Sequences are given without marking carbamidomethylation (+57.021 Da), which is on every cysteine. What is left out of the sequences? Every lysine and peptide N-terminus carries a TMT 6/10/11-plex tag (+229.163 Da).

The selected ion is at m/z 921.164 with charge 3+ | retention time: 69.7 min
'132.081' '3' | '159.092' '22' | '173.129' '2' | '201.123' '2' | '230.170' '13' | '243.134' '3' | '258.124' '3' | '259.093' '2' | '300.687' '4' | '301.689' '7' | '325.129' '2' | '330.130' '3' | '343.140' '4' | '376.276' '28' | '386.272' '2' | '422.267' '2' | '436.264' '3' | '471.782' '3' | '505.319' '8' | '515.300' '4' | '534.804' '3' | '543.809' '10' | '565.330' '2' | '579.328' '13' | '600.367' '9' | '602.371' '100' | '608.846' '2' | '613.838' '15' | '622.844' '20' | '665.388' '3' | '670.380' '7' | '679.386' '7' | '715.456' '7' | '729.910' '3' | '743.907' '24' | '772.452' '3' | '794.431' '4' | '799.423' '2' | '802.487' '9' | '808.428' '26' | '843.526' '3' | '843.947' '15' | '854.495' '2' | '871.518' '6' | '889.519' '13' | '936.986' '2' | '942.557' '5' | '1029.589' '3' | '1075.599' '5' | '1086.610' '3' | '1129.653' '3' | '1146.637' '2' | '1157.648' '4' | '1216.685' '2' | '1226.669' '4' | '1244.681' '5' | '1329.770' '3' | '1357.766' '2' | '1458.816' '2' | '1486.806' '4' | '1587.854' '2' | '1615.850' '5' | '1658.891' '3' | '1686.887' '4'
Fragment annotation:
* 159.092 = imm. W
* 173.129 = SL-CO internal
* 201.123 = SL internal
* 230.170 = intact tag
* 243.134 = LE internal
* 258.124 = AW internal
* 259.093 = EE internal
* 300.687 = b3 2+
* 301.689 = y3 2+
* 330.130 = EEA internal
* 376.276 = y1
* 386.272 = b1
* 436.264 = b6 2+
* 471.782 = b7 2+
* 505.319 = y2
* 515.300 = b8 2+
* 534.804 = b9-H2O 2+
* 543.809 = b9 2+
* 579.328 = b10 2+
* 600.367 = b3
* 602.371 = y3
* 613.838 = b11-H2O 2+
* 622.844 = b11 2+
* 670.380 = b12-H2O 2+
* 679.386 = b12 2+
* 715.456 = y4
* 743.907 = b13 2+
* 772.452 = b5
* 799.423 = b14-H2O 2+
* 802.487 = y5
* 808.428 = b14 2+
* 843.526 = a6
* 843.947 = b15 2+
* 854.495 = b6-NH3
* 871.518 = b6
* 889.519 = y6
* 936.986 = b16 2+
* 942.557 = b7
* 1029.589 = b8
* 1075.599 = y7
* 1086.610 = b9
* 1129.653 = a10
* 1146.637 = y8
* 1157.648 = b10
* 1216.685 = a11
* 1226.669 = b11-H2O
* 1244.681 = b11
* 1329.770 = a12
* 1357.766 = b12
* 1458.816 = a13
* 1486.806 = b13
* 1587.854 = a14
* 1615.850 = b14
* 1658.891 = a15
* 1686.887 = b15
Peptide candidates:
- RVDTAVASGASLEEAWSSIPEK (very strong)
Modifications: only the fixed ones
Elemental formula: C115[13C]8H199N29[15N]2O40
Calculated monoisotopic mass: 2760.4700 Da
Intensity explained: 95%
From protein: Photosystem II CP47 reaction center protein (psbB, P31094)
Species: Synechococcus elongatus
Observed mass: 2760.470 Da

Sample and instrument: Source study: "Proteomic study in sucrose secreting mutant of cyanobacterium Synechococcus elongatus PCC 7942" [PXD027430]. The biological source of the sample is Synechococcus elongatus PCC 7942 = FACHB-805. Protein pellets digested with trypsin in ammonium bicarbonate/trifluoroethanol after TCEP/iodoacetamide; C18 StageTip cleanup; TMT labelling, pooled, SepPak cleanup; nanoLC C18 125 min gradient; Q Exactive HF-X, top-10 HCD. Experimental condition: strain: PCC 7942. Protein digestion was performed with trypsin.